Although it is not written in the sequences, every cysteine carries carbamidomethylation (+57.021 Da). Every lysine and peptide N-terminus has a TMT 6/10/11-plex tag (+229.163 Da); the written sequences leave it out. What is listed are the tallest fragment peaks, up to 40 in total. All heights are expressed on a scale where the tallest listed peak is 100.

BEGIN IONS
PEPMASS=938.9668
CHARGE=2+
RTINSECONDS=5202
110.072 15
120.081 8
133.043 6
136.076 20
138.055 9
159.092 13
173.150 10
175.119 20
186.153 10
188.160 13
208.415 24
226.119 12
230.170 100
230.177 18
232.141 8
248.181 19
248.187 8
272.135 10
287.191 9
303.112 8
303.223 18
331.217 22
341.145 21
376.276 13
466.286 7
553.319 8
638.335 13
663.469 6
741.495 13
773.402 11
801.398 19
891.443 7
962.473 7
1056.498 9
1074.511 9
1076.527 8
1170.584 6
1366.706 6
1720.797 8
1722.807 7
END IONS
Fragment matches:
  175.119 y1 +R
  1076.527 y9
  331.217 b1 +T
  638.335 b4 +YSG
  801.398 b5 +Y
  1074.511 b7 +WS
  272.135 y2-NH3
  1056.498 b7-H2O
  303.223 a1
  466.286 a2
  553.319 a3
  773.402 a5
  303.112 internal-CAA
  133.043 immonium C(cam)
  136.076 immonium Y
  159.092 immonium W
  230.170 intact tag
Candidates:
  TYSGYWSLCAAVNR, probability 90%
PTMs: only the fixed ones
Precursor error: +2.7 ppm
Matched intensity: 54%
Bonds covered: 5 of 13
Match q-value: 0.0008
Protein: Queuosine 5'-phosphate N-glycosylase/hydrolase (QNG1, Q5T6V5)
Position in protein: 95-108
Taxon: Homo sapiens
Measured neutral mass: 1875.919 Da

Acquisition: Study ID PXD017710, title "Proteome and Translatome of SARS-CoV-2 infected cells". Organism: Homo sapiens. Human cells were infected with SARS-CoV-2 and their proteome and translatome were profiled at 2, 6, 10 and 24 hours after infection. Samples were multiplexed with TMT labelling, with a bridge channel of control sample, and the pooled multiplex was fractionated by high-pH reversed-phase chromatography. The sample: run type: fraction series; material: cells; fraction: 6. Digestion of the proteins employed trypsin. Instrument: Q Exactive HF, HCD.